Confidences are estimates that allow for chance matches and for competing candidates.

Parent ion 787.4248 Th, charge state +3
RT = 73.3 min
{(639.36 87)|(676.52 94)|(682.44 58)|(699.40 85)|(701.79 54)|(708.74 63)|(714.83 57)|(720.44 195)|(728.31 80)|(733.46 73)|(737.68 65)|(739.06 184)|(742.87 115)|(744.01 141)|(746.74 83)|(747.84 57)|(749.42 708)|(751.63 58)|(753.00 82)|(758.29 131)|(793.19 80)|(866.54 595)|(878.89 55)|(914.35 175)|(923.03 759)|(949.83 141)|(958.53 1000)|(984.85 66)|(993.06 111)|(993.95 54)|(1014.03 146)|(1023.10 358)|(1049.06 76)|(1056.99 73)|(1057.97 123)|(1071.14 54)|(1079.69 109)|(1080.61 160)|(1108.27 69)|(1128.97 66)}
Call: DSNEALFSKVLRRPIEKETGA [90%]
Calculated monoisotopic mass: 2359.2496 Da | Bond coverage: 5 of 20 | Protein: Isoleucine--tRNA ligase, cytoplasmic (irs1, O13651) | Residues: 1019-1039 | Protein's organism: Schizosaccharomyces pombe | Precursor neutral mass: 2359.253 Da | Order not shown by the fragments: D1-S2, N3-E4, L6-E18, G20-A21
Annotation:
mz,ion
639.36,y17(3+)
720.44,y19(3+)
739.06,b19(3+)
749.42,y13(2+) or y20(3+)
923.03,y16(2+)
958.53,y17(2+)
1056.99,b18(2+)
1079.69,y19(2+)

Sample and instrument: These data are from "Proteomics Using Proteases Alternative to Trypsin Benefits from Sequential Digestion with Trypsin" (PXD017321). The sample is from Schizosaccharomyces pombe OY26. Sample conditions: strain: oy26; material: whole cell lysate; extract: in-gel digest with AspN. The enzyme used for digestion was Asp-N. The instrument in this experiment was LTQ Orbitrap Elite; ions were fragmented by CID. Fragments were measured at unit resolution, so match them within 0.5 m/z.